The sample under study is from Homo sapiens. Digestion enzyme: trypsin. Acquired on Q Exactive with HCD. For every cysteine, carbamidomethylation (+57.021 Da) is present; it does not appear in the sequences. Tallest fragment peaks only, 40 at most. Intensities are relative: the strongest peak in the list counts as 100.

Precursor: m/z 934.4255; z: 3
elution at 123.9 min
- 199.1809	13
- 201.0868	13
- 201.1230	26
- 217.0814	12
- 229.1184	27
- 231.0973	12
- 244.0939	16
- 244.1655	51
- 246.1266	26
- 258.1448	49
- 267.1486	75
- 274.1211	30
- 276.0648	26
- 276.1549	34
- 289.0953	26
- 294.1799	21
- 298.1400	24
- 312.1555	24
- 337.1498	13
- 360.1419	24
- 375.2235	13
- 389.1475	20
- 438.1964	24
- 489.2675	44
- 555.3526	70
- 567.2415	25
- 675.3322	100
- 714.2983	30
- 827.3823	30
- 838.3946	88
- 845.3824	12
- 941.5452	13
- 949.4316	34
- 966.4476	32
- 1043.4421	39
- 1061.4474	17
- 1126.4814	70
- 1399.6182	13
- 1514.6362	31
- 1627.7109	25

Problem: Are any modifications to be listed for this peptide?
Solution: Nope.

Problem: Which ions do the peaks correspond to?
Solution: {"276.1549": "y2", "375.2235": "y3", "489.2675": "y4", "675.3322": "y6", "838.3946": "y7", "966.4476": "y8", "1126.4814": "y9", "1514.6362": "y12", "1627.7109": "y13", "201.0868": "b2", "845.3824": "b8", "1061.4474": "b10", "258.1448": "y2-H2O", "949.4316": "y8-NH3", "714.2983": "b7-H2O", "827.3823": "b8-H2O", "1043.4421": "b10-H2O", "201.1230": "LS internal", "217.0814": "SE internal", "229.1184": "LD internal", "231.0973": "TE internal", "244.0939": "EN internal", "246.1266": "CL-CO internal", "274.1211": "CL internal", "276.0648": "DC internal", "289.0953": "CQ internal", "360.1419": "TEE internal", "389.1475": "LDC internal"}

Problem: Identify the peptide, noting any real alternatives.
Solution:
1. EAATTEELSELLDCLCQYGENVEK [99%]

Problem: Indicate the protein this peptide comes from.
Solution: Nesprin-2 (SYNE2, Q8WXH0), residues 3500 to 3523.

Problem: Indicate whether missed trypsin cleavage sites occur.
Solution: Missed cleavages: none.